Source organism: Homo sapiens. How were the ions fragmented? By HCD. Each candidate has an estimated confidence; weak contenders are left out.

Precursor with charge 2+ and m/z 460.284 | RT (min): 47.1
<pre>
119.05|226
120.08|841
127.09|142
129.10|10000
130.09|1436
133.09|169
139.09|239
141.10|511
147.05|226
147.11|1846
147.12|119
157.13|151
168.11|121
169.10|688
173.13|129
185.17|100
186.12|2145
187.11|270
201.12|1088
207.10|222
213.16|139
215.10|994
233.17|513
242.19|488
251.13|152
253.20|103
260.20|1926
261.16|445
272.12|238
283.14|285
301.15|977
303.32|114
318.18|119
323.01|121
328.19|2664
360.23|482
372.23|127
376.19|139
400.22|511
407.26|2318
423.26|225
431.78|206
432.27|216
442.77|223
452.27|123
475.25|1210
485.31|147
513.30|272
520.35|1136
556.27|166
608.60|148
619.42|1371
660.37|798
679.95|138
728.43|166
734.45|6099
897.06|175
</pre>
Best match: GKDVLFLK [secure]
Elemental formula: C44H74N10O11
Cleavages seen: 7 of 7
Measured neutral mass: 918.553 Da
Stretches of unproven order: none
Peaks accounted for: 120.08 imm F | 129.10 y1-18 | 130.09 y1-17 | 147.11 y1 | 168.11 b2-18 | 169.10 b2-17 | 185.17 internal-VL-28 | 186.12 b2 | 187.11 internal-DV-28 | 213.16 internal-VL | 215.10 internal-DV | 233.17 internal-LF-28 | 242.19 y2-18 | 260.20 y2 | 261.16 internal-LF | 283.14 b3-18 | 301.15 b3 | 328.19 internal-DVL | 360.23 internal-VLF | 372.23 a4 | 400.22 b4 | 407.26 y3 | 423.26 y7-17(2+) | 431.78 y7(2+) | 432.27 y7(2+) isotope | 475.25 internal-DVLF | 485.31 a5 | 513.30 b5 | 520.35 y4 | 619.42 y5 | 660.37 b6 | 734.45 y6